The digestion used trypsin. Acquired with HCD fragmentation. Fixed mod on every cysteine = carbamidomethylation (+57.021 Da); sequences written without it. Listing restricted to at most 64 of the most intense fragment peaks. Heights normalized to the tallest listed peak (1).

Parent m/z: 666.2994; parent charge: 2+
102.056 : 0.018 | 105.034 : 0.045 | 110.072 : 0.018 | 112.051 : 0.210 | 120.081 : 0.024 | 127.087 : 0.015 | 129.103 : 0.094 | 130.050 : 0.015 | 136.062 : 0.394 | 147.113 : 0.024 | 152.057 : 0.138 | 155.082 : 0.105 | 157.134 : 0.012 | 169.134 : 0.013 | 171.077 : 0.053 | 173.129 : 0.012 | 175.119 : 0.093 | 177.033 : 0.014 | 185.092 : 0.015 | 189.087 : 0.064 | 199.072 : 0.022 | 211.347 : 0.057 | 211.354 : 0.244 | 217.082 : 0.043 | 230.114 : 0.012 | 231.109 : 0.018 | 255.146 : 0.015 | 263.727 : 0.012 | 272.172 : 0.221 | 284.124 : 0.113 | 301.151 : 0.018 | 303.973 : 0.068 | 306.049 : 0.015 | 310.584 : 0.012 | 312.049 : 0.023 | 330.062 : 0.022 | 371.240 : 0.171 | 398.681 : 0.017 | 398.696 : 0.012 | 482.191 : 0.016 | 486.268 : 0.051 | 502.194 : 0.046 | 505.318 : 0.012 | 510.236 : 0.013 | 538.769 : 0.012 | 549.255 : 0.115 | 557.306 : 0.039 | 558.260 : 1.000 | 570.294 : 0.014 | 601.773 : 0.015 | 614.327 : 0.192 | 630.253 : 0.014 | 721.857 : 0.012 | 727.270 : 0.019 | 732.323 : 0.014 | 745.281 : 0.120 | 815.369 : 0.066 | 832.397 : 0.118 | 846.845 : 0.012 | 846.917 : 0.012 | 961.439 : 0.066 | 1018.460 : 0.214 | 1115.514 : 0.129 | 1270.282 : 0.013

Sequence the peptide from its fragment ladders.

The precursor at m/z 666.2994 with charge 2+ has a neutral mass of 1330.584 Da.

y series read C-terminus first; origin at water plus a proton (19.018):
y1 175.119: +156.101 = R
y2 272.172: +97.053 = P
y3 371.240: +99.068 = V
y4 486.268: +115.028 = D
y5 557.306: +71.038 = A
y6 614.327: +57.021 = G
y ion 832.397: +218.070 = tentatively A + M(+15.99), or M + S, order unknown
y ion 961.439: +129.042 = E
y ion 1018.460: +57.021 = G
y ion 1115.514: +97.054 = P
MH+ minus the last y ion: 216.08 = tentatively D + T, or E + S, order unknown

The steps fix {216.08}PGE{218.070}GADVPR, where a mass stands for residues that they leave open.

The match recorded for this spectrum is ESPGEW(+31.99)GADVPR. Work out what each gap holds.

ES accounts for the 216.08 gap (calc. 216.075).
W(+31.99) accounts for the 218.070 gap (calc. 218.069).
Whole peptide: calculated 1330.579 Da, measured 1330.584.

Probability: 0.90
Labelled peaks:
- 175.119: y1
- 272.172: y2
- 371.240: y3
- 486.268: y4
- 557.306: y5
- 614.327: y6
- 832.397: y7
- 961.439: y8
- 1018.460: y9
- 1115.514: y10
- 558.260: y10++
- 601.773: y11++
- 217.082: b2
- 255.146: y2-NH3
- 815.369: y7-NH3
- 549.255: y10-H2O++
- 199.072: b2-H2O
- 482.191: b5-H2O
- 102.056: a1
- 189.087: a2
- 127.087: internal PG-CO
- 155.082: internal PG
- 185.092: internal SP
- 284.124: internal PGE
- 502.194: internal PGEW(+31.99)
- 630.253: internal PGEW(+31.99)GA